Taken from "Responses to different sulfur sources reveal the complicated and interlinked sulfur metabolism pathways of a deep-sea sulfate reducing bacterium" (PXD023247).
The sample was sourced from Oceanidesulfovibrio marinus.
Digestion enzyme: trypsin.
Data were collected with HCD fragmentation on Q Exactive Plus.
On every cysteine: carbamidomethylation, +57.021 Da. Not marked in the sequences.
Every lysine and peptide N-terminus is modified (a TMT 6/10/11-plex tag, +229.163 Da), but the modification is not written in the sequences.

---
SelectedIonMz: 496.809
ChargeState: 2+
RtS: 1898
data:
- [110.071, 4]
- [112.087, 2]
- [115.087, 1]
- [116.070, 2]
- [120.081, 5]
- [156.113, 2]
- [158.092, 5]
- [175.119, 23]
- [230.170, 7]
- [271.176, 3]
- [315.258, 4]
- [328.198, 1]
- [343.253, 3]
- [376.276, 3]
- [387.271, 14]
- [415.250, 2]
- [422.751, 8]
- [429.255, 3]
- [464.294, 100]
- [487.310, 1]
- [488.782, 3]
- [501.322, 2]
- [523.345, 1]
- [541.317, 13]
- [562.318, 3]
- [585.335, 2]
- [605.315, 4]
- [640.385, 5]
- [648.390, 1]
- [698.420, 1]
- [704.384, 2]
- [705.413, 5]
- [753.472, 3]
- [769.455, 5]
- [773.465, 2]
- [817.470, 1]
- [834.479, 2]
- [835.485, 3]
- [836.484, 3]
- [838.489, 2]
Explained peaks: 112.087 imm(R-NH3) | 120.081 imm(F) | 158.092 y(1)-NH3 | 175.119 y(1) | 230.170 whole tag | 271.176 y(2)-NH3 | 328.198 y(3)-NH3 | 501.322 b(3) | 648.390 b(4) | 705.413 b(5)
ID: TVAFGIR
Certainty: secure, 98%
Calculated mass: 991.6018 Da | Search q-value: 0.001 | Precursor neutral mass: 991.603 Da | Termini: one end was not made by the enzyme | Stretches of unproven order: T1-A3